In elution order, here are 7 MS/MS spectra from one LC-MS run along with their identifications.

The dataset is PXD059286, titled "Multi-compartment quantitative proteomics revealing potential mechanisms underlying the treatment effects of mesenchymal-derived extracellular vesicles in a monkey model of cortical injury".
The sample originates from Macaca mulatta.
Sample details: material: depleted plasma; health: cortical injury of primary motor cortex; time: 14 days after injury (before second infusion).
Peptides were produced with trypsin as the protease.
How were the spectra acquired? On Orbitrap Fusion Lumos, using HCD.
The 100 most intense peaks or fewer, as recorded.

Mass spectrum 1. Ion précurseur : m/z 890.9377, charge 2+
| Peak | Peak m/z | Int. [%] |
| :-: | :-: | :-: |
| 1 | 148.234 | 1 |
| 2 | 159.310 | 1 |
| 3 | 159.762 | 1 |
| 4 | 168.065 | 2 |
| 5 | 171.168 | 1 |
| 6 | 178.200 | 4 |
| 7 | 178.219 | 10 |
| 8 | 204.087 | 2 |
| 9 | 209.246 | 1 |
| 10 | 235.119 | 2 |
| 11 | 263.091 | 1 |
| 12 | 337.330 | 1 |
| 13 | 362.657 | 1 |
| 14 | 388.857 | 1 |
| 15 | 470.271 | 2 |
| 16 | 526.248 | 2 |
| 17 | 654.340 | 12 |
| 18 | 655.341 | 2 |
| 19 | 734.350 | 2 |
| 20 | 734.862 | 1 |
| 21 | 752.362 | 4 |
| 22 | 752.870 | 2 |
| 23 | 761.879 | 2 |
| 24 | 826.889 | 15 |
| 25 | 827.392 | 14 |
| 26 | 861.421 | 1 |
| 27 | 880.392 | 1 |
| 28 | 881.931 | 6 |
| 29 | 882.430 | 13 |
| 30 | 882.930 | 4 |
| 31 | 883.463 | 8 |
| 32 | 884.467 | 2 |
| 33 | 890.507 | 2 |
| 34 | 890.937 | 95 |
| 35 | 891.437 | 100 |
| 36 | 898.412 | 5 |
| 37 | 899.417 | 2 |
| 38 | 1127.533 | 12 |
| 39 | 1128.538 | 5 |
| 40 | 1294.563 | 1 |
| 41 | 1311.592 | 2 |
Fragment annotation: 654.340: y5; 898.412: y7; 1311.592: y11; 734.350: y12++; 470.271: b4; 883.463: b8; 1127.533: b10; 752.362: b13++; 880.392: y7-H2O; 1294.563: y11-NH3; 881.931: parent-H2O++; 882.430: parent-NH3++; 890.937: parent++; 655.341: y5 isotope; 752.870: b13++ isotope; 882.930: parent-NH3++ isotope; 884.467: b8 isotope; 891.437: parent++ isotope; 899.417: y7 isotope; 1128.538: b10 isotope
Top candidate: ALERGLQDEDGYRMK
How sure: 90%

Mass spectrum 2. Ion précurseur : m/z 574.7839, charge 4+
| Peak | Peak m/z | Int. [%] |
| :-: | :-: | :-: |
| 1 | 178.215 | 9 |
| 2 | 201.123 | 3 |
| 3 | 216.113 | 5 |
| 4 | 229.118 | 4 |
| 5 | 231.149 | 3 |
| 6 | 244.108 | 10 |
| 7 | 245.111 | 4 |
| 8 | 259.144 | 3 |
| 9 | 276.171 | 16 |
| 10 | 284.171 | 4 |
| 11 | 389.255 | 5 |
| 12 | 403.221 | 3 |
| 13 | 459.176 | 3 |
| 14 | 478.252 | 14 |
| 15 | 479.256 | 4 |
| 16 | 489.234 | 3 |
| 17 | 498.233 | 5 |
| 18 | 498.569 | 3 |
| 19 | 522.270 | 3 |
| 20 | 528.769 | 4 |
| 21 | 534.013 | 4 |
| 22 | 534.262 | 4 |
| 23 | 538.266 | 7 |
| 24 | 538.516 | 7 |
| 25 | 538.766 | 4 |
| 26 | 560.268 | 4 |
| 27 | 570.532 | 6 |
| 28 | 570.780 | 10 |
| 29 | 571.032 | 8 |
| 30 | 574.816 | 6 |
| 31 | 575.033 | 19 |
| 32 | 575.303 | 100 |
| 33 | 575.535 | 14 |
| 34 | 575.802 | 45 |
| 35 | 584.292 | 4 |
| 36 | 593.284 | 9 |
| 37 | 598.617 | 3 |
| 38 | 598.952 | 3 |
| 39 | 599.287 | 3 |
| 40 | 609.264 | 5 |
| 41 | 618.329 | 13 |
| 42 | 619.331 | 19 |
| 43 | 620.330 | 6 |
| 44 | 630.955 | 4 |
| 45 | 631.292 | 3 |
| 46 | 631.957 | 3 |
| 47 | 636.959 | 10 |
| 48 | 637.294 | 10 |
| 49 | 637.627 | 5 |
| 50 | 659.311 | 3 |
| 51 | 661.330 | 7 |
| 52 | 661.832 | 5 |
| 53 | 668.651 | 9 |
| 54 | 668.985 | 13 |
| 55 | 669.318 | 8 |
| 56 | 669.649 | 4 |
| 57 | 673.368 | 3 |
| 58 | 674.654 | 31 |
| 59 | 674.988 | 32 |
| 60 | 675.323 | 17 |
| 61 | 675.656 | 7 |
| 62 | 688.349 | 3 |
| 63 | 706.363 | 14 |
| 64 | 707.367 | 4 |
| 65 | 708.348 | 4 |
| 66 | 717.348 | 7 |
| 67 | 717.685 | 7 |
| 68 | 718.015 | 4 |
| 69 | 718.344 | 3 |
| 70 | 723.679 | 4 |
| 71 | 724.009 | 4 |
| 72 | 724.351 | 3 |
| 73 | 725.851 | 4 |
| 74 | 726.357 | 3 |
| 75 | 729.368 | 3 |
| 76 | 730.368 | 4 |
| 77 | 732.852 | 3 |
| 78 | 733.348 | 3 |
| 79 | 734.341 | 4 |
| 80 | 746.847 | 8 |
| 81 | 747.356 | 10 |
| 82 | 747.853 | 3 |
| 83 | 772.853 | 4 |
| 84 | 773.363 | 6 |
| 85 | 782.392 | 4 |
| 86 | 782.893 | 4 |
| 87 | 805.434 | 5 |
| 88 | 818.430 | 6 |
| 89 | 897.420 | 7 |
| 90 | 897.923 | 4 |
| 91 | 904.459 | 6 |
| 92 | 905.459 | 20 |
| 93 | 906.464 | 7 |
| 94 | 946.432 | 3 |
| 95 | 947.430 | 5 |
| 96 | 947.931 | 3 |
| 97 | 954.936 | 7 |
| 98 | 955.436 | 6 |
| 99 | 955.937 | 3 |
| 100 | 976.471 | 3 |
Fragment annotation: 706.363: y6; 708.348: y12++; 229.118: b2; 570.780: b9++; 717.348: b18+++; 201.123: a2; 570.532: parent-NH3++++; 707.367: y6 isotope; 717.685: b18+++ isotope; 718.015: b18+++ 2nd isotope; 718.344: b18+++ 3rd isotope
Top candidate: LDTKYPYVC[Carbamidomethyl]HAELNAIM[Oxidation]NK
How sure: 90%
Apparently also in the isolation window: FKLDDDLEHQGGHVLDHGHK/4 at m/z 575.03, with 276.171: b2; 284.171: y2; 593.284: y5; 734.341: b6; 805.434: y7; 976.471: b8

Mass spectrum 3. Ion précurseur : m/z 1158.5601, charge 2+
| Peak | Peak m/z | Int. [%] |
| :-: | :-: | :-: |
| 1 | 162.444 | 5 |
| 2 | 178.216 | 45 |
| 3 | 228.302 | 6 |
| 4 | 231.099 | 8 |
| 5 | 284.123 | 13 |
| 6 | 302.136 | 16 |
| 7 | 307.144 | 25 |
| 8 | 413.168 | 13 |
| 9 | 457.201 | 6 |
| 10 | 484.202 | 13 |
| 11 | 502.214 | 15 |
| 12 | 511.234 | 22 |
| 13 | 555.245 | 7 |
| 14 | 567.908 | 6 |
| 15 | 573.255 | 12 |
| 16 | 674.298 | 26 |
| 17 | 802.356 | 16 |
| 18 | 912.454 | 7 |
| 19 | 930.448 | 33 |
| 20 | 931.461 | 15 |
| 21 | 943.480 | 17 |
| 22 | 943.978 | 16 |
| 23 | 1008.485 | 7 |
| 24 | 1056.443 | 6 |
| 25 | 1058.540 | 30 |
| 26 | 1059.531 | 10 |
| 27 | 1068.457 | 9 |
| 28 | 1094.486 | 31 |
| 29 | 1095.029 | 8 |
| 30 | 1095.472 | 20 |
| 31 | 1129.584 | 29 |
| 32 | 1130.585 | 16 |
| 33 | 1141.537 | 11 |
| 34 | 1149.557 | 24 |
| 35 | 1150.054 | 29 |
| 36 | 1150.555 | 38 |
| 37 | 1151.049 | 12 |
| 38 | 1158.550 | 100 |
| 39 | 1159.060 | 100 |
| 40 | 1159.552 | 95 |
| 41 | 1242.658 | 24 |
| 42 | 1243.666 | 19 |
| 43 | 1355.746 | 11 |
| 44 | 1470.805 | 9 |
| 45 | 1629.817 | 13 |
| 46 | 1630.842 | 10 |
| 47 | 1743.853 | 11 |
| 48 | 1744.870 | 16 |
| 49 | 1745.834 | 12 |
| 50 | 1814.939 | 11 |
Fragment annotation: 307.144: y2; 511.234: y4; 674.298: y5; 802.356: y6; 930.448: y7; 1058.540: y8; 1129.584: y9; 1242.658: y10; 1355.746: y11; 1629.817: y13; 1743.853: y14; 1814.939: y15; 943.480: y16++; 302.136: b3; 502.214: b5; 573.255: b6; 284.123: b3-H2O; 413.168: b4-H2O; 484.202: b5-H2O; 555.245: b6-H2O; 1056.443: b10-H2O; 1149.557: parent-H2O++; 231.099: int TE; 943.978: y16++ isotope; 1130.585: y9 isotope; 1150.054: parent-H2O++ isotope; 1150.555: parent-H2O++ 2nd isotope; 1151.049: parent-H2O++ 3rd isotope; 1243.666: y10 isotope; 1744.870: y14 isotope
Top candidate: EATEAANC[Carbamidomethyl]NLLAKKQYGFC[Carbamidomethyl]K
How sure: 99%

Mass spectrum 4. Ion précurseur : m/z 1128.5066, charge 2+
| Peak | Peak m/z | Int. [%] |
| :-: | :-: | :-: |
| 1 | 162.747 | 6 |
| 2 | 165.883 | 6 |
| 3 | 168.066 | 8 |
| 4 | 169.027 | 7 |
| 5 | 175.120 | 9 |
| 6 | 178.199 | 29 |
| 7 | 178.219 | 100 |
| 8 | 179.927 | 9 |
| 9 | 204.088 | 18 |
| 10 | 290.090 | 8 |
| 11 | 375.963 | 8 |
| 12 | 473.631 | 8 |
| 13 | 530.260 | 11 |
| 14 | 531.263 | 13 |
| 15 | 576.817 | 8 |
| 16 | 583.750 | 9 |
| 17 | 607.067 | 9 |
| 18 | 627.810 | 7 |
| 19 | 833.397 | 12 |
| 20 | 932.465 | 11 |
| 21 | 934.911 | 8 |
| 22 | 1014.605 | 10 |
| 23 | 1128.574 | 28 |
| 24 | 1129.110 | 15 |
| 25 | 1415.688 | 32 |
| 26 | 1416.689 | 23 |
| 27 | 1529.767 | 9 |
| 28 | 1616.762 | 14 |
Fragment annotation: 175.120: y1; 833.397: y7; 932.465: y8; 1415.688: y13; 1529.767: y14; 1616.762: y15; 1416.689: y13 isotope
Top candidate: SQC[Carbamidomethyl]TYSNPEGTVVLAC[Carbamidomethyl]DQAR
How sure: 90%

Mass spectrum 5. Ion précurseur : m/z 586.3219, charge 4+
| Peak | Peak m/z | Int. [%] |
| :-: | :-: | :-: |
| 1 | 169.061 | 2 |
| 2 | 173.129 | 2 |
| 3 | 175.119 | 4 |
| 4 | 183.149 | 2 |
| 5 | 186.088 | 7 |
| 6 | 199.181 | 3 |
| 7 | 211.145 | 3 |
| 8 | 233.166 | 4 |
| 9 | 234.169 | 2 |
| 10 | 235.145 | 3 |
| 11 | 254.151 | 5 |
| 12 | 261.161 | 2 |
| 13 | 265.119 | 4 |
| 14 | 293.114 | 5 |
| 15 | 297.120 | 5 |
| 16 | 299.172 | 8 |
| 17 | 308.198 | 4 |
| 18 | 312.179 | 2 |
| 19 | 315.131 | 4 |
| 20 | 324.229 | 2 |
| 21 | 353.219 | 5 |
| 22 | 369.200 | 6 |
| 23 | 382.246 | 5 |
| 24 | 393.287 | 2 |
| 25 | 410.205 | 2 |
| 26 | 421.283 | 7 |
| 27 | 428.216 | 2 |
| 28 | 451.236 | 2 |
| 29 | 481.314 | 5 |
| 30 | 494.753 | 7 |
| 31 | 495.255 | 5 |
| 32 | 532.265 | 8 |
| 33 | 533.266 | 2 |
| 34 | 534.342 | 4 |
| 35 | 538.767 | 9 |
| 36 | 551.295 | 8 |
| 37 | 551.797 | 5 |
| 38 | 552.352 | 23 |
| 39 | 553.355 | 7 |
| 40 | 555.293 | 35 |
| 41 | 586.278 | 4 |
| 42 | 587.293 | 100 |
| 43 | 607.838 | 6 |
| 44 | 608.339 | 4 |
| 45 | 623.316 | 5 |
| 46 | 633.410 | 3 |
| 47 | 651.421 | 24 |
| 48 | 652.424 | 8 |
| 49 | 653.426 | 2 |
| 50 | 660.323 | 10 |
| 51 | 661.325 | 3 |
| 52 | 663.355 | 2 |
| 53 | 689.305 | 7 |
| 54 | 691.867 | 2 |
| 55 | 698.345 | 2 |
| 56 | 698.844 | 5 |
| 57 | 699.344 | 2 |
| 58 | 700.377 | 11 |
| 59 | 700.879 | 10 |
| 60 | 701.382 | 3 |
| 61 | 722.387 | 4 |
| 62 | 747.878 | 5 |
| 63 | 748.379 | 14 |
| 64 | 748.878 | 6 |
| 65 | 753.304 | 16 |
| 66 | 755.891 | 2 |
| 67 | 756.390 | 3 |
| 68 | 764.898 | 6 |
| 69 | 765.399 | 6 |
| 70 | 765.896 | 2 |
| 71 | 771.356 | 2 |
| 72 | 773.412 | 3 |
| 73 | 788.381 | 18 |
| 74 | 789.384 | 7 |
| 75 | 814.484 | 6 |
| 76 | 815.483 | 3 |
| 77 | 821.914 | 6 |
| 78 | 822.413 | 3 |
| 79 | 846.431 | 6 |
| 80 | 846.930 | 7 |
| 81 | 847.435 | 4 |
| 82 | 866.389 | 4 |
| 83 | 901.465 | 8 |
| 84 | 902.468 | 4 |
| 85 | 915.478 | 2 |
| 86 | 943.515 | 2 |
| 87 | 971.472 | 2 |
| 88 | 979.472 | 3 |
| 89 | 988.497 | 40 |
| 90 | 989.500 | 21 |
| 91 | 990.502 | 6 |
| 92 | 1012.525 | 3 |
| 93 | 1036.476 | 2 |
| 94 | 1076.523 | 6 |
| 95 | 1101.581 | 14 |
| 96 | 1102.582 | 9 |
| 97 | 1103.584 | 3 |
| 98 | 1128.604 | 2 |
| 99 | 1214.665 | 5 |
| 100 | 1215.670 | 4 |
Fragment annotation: 175.119: y1; 312.179: y2; 369.200: y3; 532.265: y4; 660.323: y5; 788.381: y6; 901.465: y7; 451.236: y7++; 988.497: y8; 494.753: y8++; 1101.581: y9; 551.295: y9++; 1214.665: y10; 607.838: y10++; 700.377: y12++; 764.898: y13++; 846.431: y14++; 552.352: b6; 651.421: b7; 814.484: b8; 1128.604: b11; 771.356: y6-NH3; 971.472: y8-NH3; 663.355: y11-NH3++; 691.867: y12-NH3++; 755.891: y13-H2O++; 756.390: y13-NH3++; 534.342: b6-H2O; 633.410: b7-H2O; 186.088: int GQ; 254.151: int PGV; 265.119: int YE-CO; 293.114: int YE; 297.120: int EGQ-H2O; 299.172: int GQL; 315.131: int EGQ; 353.219: int PGVV; 382.246: int KPGV; 428.216: int EGQL; 495.255: y8++ isotope; 533.266: y4 isotope; 551.797: y9++ isotope; 553.355: b6 isotope; 608.339: y10++ isotope; 652.424: b7 isotope; 653.426: b7 2nd isotope; 661.325: y5 isotope; 700.879: y12++ isotope; 701.382: y12++ 2nd isotope; 765.399: y13++ isotope; 765.896: y13++ 2nd isotope; 789.384: y6 isotope; 815.483: b8 isotope; 846.930: y14++ isotope; 847.435: y14++ 2nd isotope; 902.468: y7 isotope; 989.500: y8 isotope; 990.502: y8 2nd isotope; 1102.582: y9 isotope; 1103.584: y9 2nd isotope; 1215.670: y10 isotope
Top candidate: GLKPGVVYEGQLISIQQYGHR
How sure: 99%

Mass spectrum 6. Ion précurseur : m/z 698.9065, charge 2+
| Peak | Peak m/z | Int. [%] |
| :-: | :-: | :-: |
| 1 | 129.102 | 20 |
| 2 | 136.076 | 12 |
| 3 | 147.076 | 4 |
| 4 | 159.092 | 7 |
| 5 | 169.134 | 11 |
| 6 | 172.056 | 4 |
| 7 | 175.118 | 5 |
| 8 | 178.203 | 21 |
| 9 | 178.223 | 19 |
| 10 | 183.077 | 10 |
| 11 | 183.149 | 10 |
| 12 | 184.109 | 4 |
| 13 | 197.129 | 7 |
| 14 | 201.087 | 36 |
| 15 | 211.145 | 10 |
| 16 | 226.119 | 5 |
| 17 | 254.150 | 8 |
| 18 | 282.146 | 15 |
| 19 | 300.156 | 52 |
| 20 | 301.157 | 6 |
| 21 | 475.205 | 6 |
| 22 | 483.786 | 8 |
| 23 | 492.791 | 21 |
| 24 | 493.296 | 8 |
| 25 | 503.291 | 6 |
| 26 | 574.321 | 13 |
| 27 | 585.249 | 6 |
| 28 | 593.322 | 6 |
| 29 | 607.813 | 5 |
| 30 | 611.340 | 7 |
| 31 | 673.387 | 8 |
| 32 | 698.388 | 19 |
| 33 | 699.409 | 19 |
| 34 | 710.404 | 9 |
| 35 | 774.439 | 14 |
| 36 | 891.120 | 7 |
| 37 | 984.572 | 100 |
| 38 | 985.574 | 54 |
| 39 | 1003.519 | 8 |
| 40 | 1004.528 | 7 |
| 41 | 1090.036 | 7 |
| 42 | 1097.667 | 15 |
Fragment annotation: 574.321: y5; 673.387: y6; 774.439: y7; 984.572: y9; 492.791: y9++; 1097.667: y10; 201.087: b2; 300.156: b3; 129.102: y1-H2O; 483.786: y9-H2O++; 183.077: b2-H2O; 282.146: b3-H2O; 183.149: int LP-CO; 211.145: int LP; 611.340: int PLTVAE; 301.157: b3 isotope; 493.296: y9++ isotope; 985.574: y9 isotope
Top candidate: EAVLPLTVAEVQK
How sure: 99%

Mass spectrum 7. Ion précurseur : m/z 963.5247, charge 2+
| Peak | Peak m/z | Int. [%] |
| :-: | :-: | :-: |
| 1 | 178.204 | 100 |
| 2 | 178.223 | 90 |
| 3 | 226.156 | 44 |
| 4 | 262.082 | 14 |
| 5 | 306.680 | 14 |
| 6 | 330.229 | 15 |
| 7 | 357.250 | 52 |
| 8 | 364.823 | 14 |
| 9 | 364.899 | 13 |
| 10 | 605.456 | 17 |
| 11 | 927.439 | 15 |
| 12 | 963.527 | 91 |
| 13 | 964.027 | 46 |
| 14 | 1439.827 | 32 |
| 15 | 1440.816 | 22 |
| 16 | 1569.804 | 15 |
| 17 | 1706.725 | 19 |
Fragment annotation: 357.250: y3; 1439.827: y13; 262.082: b2; 927.439: b8; 1569.804: b14; 963.527: parent++; 964.027: parent++ isotope
Top candidate: TC[Carbamidomethyl]PKPDDLPFSIVVPLK
How sure: 90%